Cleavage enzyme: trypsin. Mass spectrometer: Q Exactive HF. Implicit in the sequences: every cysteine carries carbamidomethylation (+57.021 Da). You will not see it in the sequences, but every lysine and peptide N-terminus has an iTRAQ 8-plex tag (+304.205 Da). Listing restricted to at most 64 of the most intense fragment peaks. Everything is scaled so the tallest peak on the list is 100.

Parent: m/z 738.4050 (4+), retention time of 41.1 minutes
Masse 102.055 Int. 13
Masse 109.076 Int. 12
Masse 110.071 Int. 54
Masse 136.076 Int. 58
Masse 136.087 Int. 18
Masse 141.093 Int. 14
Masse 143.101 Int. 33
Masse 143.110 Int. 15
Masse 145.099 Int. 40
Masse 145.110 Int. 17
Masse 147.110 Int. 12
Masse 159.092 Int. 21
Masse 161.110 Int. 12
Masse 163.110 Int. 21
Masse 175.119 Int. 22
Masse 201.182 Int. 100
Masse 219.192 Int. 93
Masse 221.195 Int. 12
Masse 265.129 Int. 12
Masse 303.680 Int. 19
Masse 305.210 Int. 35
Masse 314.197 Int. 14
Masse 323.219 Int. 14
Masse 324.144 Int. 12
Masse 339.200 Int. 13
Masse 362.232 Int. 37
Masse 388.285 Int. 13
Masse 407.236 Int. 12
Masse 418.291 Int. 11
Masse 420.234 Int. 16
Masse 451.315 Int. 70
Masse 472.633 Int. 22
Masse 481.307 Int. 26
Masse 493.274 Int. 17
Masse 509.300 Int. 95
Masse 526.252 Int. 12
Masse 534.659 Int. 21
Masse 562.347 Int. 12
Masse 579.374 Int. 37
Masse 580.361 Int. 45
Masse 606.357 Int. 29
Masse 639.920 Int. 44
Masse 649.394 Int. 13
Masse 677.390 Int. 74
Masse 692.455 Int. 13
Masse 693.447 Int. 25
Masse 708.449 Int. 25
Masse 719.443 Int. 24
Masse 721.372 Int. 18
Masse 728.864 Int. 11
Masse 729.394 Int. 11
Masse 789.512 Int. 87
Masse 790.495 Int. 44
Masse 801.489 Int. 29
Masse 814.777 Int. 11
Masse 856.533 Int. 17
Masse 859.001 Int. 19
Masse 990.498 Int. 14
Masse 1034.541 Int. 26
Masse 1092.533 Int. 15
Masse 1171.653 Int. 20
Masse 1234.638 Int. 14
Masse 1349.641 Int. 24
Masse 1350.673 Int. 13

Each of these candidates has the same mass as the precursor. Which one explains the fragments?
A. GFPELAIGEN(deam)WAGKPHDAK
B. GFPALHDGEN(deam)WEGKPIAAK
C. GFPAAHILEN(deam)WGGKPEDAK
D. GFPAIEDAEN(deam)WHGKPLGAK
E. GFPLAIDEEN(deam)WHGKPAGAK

D fits best. Matches (b and y ions) = 5 for A, 6 for B, 6 for C, 19 for D and 7 for E.

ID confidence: 0.98
What each peak is: 102.055 -> immonium E, 110.071 -> immonium H, 159.092 -> immonium W, 305.210 -> tag ion, 324.144 -> int. WH, 339.200 -> int. PLGA, 362.232 -> b1, 451.315 -> y1, 472.633 -> y8^3+, 481.307 -> a2, 509.300 -> b2, 526.252 -> int. PAIED, 534.659 -> y9^3+, 562.347 -> y3-17, 579.374 -> y3, 606.357 -> b3, 639.920 -> y7^2+, 649.394 -> a4, 677.390 -> b4, 692.455 -> y4, 708.449 -> y8^2+, 721.372 -> b14^3+, 789.512 -> y5, 801.489 -> y9^2+, 814.777 -> y17^3+, 859.001 -> y10^2+, 1034.541 -> b7, 1234.638 -> b9, 1349.641 -> b10